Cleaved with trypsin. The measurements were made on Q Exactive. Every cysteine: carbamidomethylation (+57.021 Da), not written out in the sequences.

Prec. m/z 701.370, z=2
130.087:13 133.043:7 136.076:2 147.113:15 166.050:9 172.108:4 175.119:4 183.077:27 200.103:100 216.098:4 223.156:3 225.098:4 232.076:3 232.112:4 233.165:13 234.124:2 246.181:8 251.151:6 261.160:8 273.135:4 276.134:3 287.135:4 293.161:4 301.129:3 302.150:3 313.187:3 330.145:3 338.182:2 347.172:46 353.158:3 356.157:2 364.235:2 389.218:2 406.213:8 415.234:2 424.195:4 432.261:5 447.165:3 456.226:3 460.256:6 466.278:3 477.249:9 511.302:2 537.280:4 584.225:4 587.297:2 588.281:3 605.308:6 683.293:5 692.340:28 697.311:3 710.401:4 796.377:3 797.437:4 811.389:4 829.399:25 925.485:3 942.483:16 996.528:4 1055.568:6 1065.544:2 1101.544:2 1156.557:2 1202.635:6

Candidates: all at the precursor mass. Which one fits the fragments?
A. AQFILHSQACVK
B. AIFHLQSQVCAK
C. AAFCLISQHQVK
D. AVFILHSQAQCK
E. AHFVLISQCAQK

Option A, AQFILHSQACVK. b and y ion matches: 18 for A, 7 for B, 4 for C, 1 for D and 1 for E.

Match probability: 99%
Annotated peaks:
mz,ion
130.09,y1-NH3
133.04,Imm-C(cam)
147.11,y1
172.11,a2
183.08,b2-NH3
200.10,b2
216.10,int(SQ)
223.16,int(LH-CO)
225.10,int(HS)
232.08,int(AC)
233.17,int(FI-CO)
246.18,y2
251.15,int(LH)
261.16,int(FI)
276.13,int(QF)
287.14,int(SQA)
330.15,b3-NH3
338.18,int(LHS)
347.17,b3
353.16,int(HSQ)
364.24,int(ILH)
389.22,int(QFI)
406.21,y3
424.20,int(HSQA)
432.26,a4
447.17,int(SQAC)
460.26,b4
477.25,y4
511.30,int(FILH)
588.28,y5-NH3
605.31,y5
692.34,y6
710.40,b6
797.44,b7
811.39,y7-H2O
829.40,y7
925.49,b8
942.48,y8
996.53,b9
1055.57,y9
1156.56,b10
1202.64,y10